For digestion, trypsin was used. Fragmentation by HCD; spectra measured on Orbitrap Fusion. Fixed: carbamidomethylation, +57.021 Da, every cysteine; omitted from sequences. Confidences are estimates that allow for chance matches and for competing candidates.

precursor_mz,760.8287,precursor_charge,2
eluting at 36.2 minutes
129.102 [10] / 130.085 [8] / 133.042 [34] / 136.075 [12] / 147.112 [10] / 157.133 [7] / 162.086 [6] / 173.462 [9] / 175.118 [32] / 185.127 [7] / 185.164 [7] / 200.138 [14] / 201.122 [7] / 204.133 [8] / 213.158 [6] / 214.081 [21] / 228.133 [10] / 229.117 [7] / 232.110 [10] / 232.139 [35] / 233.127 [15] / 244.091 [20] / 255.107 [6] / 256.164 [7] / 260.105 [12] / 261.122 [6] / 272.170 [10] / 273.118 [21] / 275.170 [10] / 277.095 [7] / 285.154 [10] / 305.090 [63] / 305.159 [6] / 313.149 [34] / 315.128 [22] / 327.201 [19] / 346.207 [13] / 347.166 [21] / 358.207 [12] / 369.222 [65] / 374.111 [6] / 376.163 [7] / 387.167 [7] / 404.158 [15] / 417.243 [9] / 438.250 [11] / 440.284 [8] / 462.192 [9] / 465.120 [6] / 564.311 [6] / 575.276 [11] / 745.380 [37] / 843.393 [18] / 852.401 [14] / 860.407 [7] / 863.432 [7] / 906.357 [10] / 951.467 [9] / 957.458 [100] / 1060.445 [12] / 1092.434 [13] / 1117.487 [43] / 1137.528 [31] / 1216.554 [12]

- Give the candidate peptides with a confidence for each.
    SGCVCPDGLLDDGR, probability 99%

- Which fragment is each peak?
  [(957.46, "y9"), (305.09, "b3"), (1117.49, "y10"), (745.38, "y7"), (232.14, "y2"), (133.04, "immonium C(cam)"), (175.12, "y1"), (347.17, "y3"), (404.16, "b4"), (1216.55, "y11"), (575.28, "y5"), (462.19, "y4"), (860.41, "y8"), (277.10, "a3"), (376.16, "a4")]